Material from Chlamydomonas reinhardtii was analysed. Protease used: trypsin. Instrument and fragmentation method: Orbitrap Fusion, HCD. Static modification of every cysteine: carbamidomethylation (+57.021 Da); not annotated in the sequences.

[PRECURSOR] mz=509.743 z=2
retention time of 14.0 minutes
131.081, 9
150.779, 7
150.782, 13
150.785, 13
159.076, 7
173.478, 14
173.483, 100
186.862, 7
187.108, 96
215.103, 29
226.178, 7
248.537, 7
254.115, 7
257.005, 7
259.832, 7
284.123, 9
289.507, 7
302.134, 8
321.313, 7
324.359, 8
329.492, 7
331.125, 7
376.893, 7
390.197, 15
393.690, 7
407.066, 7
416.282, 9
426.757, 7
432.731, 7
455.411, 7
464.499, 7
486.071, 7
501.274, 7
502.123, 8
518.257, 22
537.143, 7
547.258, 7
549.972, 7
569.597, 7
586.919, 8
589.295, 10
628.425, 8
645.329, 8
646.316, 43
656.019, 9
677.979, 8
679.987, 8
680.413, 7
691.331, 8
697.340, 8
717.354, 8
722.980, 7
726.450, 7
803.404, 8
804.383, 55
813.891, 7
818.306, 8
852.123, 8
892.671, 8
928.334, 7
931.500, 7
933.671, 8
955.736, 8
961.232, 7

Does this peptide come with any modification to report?
Yes. Present: deamidation on N9.

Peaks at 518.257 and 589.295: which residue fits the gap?
Taking the difference yields 71.038, in agreement with alanine (A), residue mass 71.037.

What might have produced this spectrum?
DVSAGAGAN(+0.98)GAK [95%]

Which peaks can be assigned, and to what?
[(390.197, "y4"), (518.257, "y6"), (589.295, "y7"), (646.316, "y8"), (717.354, "y9"), (804.383, "y10"), (215.103, "b2"), (302.134, "b3"), (393.690, "y10-H2O²⁺"), (284.123, "b3-H2O"), (187.108, "a2")]

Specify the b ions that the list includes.
b2 and b3.

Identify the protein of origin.
K Homology domain-containing protein (CHLRE_16g672750v5, A8J3F8), residues 116 to 127.

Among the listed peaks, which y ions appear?
y4, y6, y7, y8, y9 and y10.